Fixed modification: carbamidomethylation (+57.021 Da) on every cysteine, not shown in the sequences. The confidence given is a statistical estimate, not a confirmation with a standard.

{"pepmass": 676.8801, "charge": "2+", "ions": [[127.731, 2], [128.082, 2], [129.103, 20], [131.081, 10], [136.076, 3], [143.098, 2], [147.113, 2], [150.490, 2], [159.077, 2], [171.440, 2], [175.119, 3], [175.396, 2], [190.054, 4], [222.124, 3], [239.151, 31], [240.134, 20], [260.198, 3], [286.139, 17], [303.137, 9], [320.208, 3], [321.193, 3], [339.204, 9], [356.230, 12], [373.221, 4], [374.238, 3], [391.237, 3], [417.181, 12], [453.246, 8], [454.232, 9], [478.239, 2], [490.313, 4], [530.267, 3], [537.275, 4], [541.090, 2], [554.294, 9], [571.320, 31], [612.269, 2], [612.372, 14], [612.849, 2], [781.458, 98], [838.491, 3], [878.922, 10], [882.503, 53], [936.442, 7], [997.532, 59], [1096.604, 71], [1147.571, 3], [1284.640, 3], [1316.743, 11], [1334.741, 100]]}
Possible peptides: {"QKVDTPLPTPTR": "confident"}
Molecular formula: C59H101N17O19 | Calculated monoisotopic mass: 1351.7460 Da | Bond coverage: 8 of 11 | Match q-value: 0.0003 | Protein's organism: Trichoplusia ni | Neutral mass: 1351.746 Da | Order taken from the database: P6-L7, P8-T9, P10-T11
Fragment matches: 175.119 y1 | 239.151 b2-H2O | 240.134 b2-NH3 | 339.204 b3-NH3 | 356.230 b3 | 373.221 y3 | 391.237 y7++ | 453.246 b4-H2O | 454.232 b4-NH3 | 554.294 b5-H2O | 571.320 y5 | 612.849 y11++ | 781.458 y7 | 882.503 y8 | 997.532 y9 | 1096.604 y10

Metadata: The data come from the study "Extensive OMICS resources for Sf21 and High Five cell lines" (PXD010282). Species in the dataset: Spodoptera frugiperda and Trichoplusia ni. Recorded for this sample: strain: High Five; material: cells; extract: tryptic peptides, high pH reversed-phase prefractionated; method: MaxQuant Andromeda peak list, HCD FTMS. The sample was digested using trypsin. Fragments with a clear isotope pattern were recalculated as singly charged ions.